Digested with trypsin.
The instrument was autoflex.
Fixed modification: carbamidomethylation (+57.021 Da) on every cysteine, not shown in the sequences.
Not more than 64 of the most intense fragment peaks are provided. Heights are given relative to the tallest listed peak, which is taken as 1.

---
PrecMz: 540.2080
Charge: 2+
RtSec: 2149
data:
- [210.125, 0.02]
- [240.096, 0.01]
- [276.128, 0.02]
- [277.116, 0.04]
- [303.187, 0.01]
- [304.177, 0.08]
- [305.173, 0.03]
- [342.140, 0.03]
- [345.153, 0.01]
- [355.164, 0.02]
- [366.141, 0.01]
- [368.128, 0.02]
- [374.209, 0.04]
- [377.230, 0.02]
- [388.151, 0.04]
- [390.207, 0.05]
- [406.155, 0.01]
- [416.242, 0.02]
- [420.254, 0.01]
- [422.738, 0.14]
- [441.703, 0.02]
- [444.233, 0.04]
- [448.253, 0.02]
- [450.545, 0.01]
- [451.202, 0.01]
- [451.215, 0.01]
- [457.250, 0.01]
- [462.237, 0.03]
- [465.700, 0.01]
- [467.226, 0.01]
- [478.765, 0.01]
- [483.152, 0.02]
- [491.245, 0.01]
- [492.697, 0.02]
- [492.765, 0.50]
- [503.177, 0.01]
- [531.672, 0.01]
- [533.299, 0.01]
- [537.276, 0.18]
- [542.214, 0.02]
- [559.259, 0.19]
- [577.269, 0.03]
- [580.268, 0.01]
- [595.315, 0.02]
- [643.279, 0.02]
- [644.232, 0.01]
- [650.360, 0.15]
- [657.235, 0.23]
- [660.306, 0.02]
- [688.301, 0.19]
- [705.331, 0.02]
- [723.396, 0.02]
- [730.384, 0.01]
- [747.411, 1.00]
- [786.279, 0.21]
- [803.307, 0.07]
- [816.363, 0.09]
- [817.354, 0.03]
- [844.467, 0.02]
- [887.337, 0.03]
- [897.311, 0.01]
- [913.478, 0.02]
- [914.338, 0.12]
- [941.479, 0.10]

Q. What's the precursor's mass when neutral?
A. 1078.401 Da, from (m/z − 1.00728) × 2.

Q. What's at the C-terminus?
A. Phenylalanine (F).

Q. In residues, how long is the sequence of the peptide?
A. Residues: 8.

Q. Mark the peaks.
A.
- b2, 304.177
- b4, 542.214
- b5, 657.235
- b6, 786.279
- b7, 914.338
- y2-NH3, 277.116
- y3-NH3, 406.155
- b4-H3PO4, 444.233
- b5-H3PO4, 559.259
- b6-H3PO4, 688.301
- b7-H3PO4, 816.363
- b7-NH3, 897.311

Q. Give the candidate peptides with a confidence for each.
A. RFS[Phospho]ADEQF
Certainty: 0.99
Alternatives: none close